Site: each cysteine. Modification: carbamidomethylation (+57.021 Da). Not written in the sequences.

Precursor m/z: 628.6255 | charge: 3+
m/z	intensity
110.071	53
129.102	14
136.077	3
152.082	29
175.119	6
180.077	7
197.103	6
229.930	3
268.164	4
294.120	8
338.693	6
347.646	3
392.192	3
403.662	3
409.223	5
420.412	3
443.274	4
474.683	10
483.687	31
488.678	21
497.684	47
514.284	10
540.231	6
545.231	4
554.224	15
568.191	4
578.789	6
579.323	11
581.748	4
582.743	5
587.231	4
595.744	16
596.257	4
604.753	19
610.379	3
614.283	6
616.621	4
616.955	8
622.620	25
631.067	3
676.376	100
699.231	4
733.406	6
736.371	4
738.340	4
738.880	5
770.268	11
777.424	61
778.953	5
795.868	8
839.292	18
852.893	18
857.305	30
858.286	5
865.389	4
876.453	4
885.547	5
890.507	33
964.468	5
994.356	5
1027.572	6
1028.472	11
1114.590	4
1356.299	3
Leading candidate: [+42.0106]-HNNCMASHLTPAVYAR (confident)
Molecular formula: C79H122N26O24S2; Monoisotopic mass: 1882.8567 Da; Mass error: -1.1 ppm; Bond coverage: 12 of 15; Organism: Homo sapiens; Measured neutral mass: 1882.855 Da
What each peak is:
110.071	imm(H)
136.077	imm(Y)
152.082	a1
175.119	y1
180.077	b1
268.164	internal PAV
294.120	b2
338.693	y6^2+
392.192	y3-NH3
409.223	y3
488.678	b8-H2O^2+
497.684	b8^2+
514.284	y9^2+
545.231	b9-H2O^2+
554.224	b9^2+
568.191	b4
579.323	y5
595.744	b10-H2O^2+
604.753	b10^2+
622.620	prec-H2O^3+
676.376	y6
699.231	b5
738.340	b13^2+
770.268	b6
777.424	y7
795.868	y14^2+
839.292	b7-H2O
852.893	y15^2+
857.305	b7
890.507	y8
994.356	b8
1027.572	y9
1114.590	y10

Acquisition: Sample origin: Homo sapiens. The digest was prepared with trypsin. Tandem mass spectra were obtained by HCD.